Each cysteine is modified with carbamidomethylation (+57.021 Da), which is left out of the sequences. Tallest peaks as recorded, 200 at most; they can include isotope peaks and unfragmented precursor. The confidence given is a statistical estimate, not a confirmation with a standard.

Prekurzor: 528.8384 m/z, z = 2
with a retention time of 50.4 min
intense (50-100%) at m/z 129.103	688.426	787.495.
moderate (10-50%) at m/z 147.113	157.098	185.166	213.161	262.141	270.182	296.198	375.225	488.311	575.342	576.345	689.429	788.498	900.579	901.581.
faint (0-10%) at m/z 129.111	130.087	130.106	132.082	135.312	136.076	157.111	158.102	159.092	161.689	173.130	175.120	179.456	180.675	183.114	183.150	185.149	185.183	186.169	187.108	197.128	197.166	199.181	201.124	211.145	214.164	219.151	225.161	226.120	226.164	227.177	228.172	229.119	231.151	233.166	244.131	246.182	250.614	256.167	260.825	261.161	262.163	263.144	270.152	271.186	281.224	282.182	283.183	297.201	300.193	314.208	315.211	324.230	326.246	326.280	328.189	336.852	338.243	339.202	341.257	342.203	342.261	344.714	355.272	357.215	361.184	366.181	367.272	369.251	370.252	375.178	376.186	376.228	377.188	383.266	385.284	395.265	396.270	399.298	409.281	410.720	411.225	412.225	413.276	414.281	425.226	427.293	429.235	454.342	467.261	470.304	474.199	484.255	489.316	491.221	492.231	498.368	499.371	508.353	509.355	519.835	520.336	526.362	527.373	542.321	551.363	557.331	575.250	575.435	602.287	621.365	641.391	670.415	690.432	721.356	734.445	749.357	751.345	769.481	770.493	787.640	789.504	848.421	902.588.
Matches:
* GVLVLSLLDK - 0.99
Modified residues: none
Chemical formula: C49H89N11O14
Mass error: +3.0 ppm
Share of listed intensity explained: 86%
Cleavages seen: 8 of 9
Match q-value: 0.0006
Protein match: Caveolae-associated protein 1 (CAVIN1, Q6NZI2)
Protein's organism: Homo sapiens
Termini: one end was not made by the enzyme
Stretches of unproven order: G1-V2
Peak identities:
a2: 129.103
y1-NH3: 130.087
a2 M+1: 130.106
y1: 147.113
b2: 157.098
b2 M+1: 158.102
int. LS-CO: 173.130
int. LS-H2O: 183.114
int. VL-CO: 185.166
int. VL-CO M+1: 186.169
int. LL-CO: 199.181
int. LS: 201.124
int. VL: 213.161
int. VL M+1: 214.164
int. LL: 227.177
int. LD: 229.119
y2-H2O: 244.131
y2: 262.141
y2 M+1: 263.144
b3: 270.182
b3 M+1: 271.186
int. VLS-H2O: 282.182
int. VLS-H2O M+1: 283.183
int. LSL-H2O: 296.198
int. LSL-H2O M+1: 297.201
int. VLS: 300.193
int. LSL: 314.208
int. LSL M+1: 315.211
int. LVL: 326.246
a4: 341.257
int. LLD: 342.203
a4 M+1: 342.261
y6++: 344.714
y3-H2O: 357.215
b4: 369.251
b4 M+1: 370.252
y3: 375.225
y3 M+1: 376.228
int. LVLS: 413.276
int. LVLS M+1: 414.281
int. LSLL: 427.293
int. SLLD: 429.235
y4-H2O: 470.304
y4: 488.311
y4 M+1: 489.316
prec-H2O++: 519.835
prec-H2O++ M+1: 520.336
y5-H2O: 557.331
y5: 575.342
y5 M+1: 576.345
y6-H2O: 670.415
y6: 688.426
y6 M+1: 689.429
y6 M+2: 690.432
y7-H2O: 769.481
y7: 787.495
y7 M+1: 788.498
y7 M+2: 789.504
y8: 900.579
y8 M+1: 901.581
y8 M+2: 902.588

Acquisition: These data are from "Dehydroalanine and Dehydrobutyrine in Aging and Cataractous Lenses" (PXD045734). Sample: Homo sapiens. The sample: material: lens fiber cells; extract: urea-insoluble fraction; lens region: outer nucleus. The proteins were cleaved with trypsin. Data were collected with HCD fragmentation on Q Exactive.